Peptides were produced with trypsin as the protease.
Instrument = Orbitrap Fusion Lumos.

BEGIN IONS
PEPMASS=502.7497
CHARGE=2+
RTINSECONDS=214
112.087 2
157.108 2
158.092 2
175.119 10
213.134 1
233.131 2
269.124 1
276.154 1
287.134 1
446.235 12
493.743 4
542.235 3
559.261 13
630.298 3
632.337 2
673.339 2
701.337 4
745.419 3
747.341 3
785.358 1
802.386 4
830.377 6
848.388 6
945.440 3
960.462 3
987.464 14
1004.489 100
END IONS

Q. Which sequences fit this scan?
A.
1) RTWDAAER (confident)

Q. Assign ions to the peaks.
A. parent 1004.489, b4 559.261, y4 446.235, y1 175.119, b7 830.377, y7 848.388, b6 701.337, parent-H2O 2+ 493.743, a7 802.386, b5 630.298, y6 747.341, b4-NH3 542.235, y1-H2O 157.108, a6 673.339, y1-NH3 158.092, imm(R-NH3) 112.087, y2-NH3 287.134

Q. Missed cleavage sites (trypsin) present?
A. Cleavage did not occur after R1; the total is 1.

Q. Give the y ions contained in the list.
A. y1, y4, y6 and y7.